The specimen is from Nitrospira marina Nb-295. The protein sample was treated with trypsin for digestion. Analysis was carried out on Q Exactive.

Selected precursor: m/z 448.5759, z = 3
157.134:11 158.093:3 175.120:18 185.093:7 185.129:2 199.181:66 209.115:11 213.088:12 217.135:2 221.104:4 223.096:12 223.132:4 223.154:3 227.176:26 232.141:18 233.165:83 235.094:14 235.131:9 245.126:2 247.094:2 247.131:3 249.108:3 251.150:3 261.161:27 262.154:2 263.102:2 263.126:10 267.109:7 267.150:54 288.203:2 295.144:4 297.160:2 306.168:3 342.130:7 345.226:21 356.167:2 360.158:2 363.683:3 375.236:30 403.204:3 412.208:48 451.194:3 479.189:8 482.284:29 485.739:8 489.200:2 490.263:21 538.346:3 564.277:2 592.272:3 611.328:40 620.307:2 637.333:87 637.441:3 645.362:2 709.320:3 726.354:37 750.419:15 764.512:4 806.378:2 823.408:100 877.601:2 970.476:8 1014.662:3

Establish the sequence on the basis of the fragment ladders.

The precursor m/z of 448.5759 at charge 3+ translates to a neutral mass of 1342.706 Da.

The y series is read from the C-terminus and starts from water plus a proton (19.018):
y1 175.120: +156.102 = R
y2 232.141: +57.021 = G
y3 345.226: +113.085 = L/I
y4 482.284: +137.058 = H
y5 611.328: +129.044 = E
y6 726.354: +115.026 = D
y7 823.408: +97.054 = P
y8 970.476: +147.068 = F
Mass difference, last y ion to MH+: 373.24 = residues not identified by this step

That gives <373.24>FPDEHLGR; these steps do not settle the rest. Read L as L or I.

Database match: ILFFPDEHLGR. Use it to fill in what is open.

373.24: ILF, 373.237 by calculation
The whole peptide comes to 1342.703 Da, against 1342.706 measured.

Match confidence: confident, 99%
Fragment ions:
y1-NH3: 158.093
y1: 175.120
int PD-CO: 185.093
a2: 199.181
int PD: 213.088
int HL-CO: 223.154
b2: 227.176
y2: 232.141
int LF-CO: 233.165
int HL: 251.150
int LF: 261.161
int EH: 267.109
int FF-CO: 267.150
int FF: 295.144
y5-H2O^2: 297.160
y5^2: 306.168
int PDE: 342.130
y3: 345.226
int FPD: 360.158
y6^2: 363.683
y7-H2O^2: 403.204
y7^2: 412.208
int PDEH: 479.189
y4: 482.284
y8^2: 485.739
int FPDE: 489.200
int PDEHL: 592.272
y5: 611.328
y6: 726.354
y7-NH3: 806.378
y7: 823.408
y8: 970.476